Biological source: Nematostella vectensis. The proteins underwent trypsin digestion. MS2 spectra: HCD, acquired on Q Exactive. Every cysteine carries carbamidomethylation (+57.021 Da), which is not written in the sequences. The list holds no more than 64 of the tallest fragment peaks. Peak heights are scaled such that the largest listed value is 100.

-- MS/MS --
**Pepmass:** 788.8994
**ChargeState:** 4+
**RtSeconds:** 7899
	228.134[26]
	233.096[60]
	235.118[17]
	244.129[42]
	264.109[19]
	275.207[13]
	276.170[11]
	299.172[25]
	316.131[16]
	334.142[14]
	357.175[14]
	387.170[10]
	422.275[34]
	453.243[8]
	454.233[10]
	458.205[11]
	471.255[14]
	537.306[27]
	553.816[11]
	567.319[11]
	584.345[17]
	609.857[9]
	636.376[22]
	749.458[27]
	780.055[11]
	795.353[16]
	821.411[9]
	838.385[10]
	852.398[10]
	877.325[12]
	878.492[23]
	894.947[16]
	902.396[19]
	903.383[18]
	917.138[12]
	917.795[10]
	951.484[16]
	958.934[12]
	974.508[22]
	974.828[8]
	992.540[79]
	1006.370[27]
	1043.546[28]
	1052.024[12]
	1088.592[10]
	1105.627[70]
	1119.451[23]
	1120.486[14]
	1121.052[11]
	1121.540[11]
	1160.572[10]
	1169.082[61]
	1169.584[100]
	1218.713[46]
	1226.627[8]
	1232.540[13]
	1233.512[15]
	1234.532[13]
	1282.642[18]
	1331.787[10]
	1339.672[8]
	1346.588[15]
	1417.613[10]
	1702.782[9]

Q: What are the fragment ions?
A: {"228.134": "LN internal", "233.096": "b2", "235.118": "PH internal", "244.129": "TAA internal", "275.207": "y2", "276.170": "FK internal", "299.172": "ALN internal", "316.131": "b3-H2O", "334.142": "b3", "357.175": "LNE internal", "387.170": "b4-H2O", "422.275": "y3", "458.205": "b5-H2O", "537.306": "y4", "609.857": "y10^2+", "636.376": "y5", "749.458": "y6", "878.492": "y7", "902.396": "b16-H2O^2+", "958.934": "b17-H2O^2+", "992.540": "y8", "1052.024": "y17^2+", "1088.592": "y9-NH3", "1105.627": "y9", "1160.572": "y19-NH3^2+", "1169.082": "y19^2+", "1169.584": "y19^2+ M+1", "1218.713": "y10", "1282.642": "y21^2+", "1331.787": "y11"}

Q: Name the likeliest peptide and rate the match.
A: TMTAALNIPHFGYCDEILLNELVDFKK
Match confidence: 99%

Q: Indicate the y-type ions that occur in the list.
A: y2, y3, y4, y5, y6, y7, y8, y9, y10, y11, y17, y19 and y21.

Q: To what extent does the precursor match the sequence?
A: The expected m/z is 788.9003, making the error -1.2 ppm.